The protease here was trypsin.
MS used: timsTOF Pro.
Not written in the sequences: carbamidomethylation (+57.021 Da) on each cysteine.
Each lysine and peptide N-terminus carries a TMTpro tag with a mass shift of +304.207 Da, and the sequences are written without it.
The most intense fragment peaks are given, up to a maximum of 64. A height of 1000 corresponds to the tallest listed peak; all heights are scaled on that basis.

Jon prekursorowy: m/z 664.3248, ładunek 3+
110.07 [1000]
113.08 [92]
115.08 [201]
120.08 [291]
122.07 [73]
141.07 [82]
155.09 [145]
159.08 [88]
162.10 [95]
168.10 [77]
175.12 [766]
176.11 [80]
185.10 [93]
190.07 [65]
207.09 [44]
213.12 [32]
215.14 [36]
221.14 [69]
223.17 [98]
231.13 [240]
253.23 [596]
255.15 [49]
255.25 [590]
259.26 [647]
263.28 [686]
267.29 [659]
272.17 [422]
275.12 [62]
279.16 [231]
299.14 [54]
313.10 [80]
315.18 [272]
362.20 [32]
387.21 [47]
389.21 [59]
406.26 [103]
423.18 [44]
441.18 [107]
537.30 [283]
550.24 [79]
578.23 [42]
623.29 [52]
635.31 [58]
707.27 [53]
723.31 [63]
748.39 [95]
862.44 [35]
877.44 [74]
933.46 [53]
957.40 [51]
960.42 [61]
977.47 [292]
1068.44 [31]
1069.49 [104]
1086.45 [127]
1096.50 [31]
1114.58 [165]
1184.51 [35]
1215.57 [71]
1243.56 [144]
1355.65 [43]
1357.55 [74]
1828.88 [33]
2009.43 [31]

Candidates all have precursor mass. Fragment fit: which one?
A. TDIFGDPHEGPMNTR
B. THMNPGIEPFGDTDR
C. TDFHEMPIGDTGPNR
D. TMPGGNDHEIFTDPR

Option: D; peptide: TMPGGNDHEIFTDPR. Tally of matched b and y ions: 2 for A, 2 for B, 2 for C and 10 for D.

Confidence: firm
Ion assignments: 110.07 [immonium H]; 120.08 [immonium F]; 175.12 [y1+]; 255.15 [y2-NH3+]; 272.17 [y2+]; 406.26 [b1+]; 537.30 [b2+]; 578.23 [int. PGGNDH]; 635.31 [y5+]; 748.39 [b5+]; 862.44 [b6+]; 877.44 [y7+]; 960.42 [b7-NH3+]; 977.47 [b7+]; 1096.50 [b8-H2O+]; 1215.57 [a9+]; 1243.56 [b9+]